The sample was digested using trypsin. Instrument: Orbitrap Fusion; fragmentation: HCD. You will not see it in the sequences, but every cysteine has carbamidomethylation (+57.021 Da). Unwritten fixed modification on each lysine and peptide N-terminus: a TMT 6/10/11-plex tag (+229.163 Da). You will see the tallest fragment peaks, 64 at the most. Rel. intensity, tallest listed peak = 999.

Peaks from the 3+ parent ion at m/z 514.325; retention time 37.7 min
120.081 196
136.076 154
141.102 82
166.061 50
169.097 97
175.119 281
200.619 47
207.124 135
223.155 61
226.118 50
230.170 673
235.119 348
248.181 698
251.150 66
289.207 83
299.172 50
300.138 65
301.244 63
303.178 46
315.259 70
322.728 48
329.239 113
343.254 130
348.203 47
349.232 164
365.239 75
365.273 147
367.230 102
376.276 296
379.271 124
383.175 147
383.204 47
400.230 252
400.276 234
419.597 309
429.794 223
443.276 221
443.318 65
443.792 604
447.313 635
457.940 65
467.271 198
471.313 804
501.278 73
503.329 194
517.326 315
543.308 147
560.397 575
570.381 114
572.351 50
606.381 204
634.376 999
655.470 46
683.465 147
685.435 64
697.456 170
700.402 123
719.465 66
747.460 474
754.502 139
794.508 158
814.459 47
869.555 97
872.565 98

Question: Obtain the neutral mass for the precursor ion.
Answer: Taking the proton mass 1.00728 off the m/z and then multiplying by 3 gives 1539.953 Da.

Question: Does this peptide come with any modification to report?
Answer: No, none to report.

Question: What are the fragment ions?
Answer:
ion	m/z
y1+	376.276
y2+	447.313
y3+	560.397
y4+	697.456
y4++	349.232
y5+	794.508
b1+	329.239
b2+	400.276
b3+	471.313
b4+	634.376
b5+	747.460
a1+	301.244
a3+	443.318
a4+	606.381
a5+	719.465
IPH internal	348.203
Y immonium	136.076
intact tag	230.170

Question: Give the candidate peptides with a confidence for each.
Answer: VAAYIPHLAK
Reliability: firm